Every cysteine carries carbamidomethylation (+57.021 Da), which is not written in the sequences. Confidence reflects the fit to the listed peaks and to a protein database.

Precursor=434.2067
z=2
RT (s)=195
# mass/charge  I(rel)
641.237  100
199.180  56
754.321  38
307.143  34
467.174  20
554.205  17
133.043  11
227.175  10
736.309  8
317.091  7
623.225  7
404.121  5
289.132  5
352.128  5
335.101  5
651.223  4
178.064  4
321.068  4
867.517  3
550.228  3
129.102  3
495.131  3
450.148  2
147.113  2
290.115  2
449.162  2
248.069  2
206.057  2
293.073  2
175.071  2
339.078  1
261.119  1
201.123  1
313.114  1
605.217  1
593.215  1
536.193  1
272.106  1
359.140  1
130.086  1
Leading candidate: ILSSCCK
Probability correct: 99%
Modified residues: only the fixed ones
Chemical formula: C34H62N10O12S2
Calculated mass: 866.3990 Da
Precursor error: -0.2 ppm
Backbone bonds with an ion: 6 of 6
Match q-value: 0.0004
Precursor neutral mass: 866.399 Da
Residues the ladder does not order: none
Labelled peaks: 129.10 [y1-H2O+], 130.09 [y1-NH3+], 133.04 [imm(C(cam))], 147.11 [y1+], 175.07 [int(SS)], 199.18 [a2+], 201.12 [int(LS)], 227.18 [b2+], 248.07 [int(SC)], 289.13 [y2-H2O+], 290.12 [y2-NH3+], 293.07 [int(CC-CO)], 307.14 [y2+], 317.09 [int(SSC-H2O)], 321.07 [int(CC)], 335.10 [int(SSC)], 449.16 [y3-H2O+], 450.15 [y3-NH3+], 467.17 [y3+], 495.13 [int(SSCC)], 536.19 [y4-H2O+], 554.21 [y4+], 623.23 [y5-H2O+], 641.24 [y5+], 736.31 [y6-H2O+], 754.32 [y6+]

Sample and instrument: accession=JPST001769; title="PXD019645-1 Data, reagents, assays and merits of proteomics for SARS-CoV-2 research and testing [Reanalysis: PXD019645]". The digesting enzyme was trypsin. Run on Orbitrap Fusion Lumos.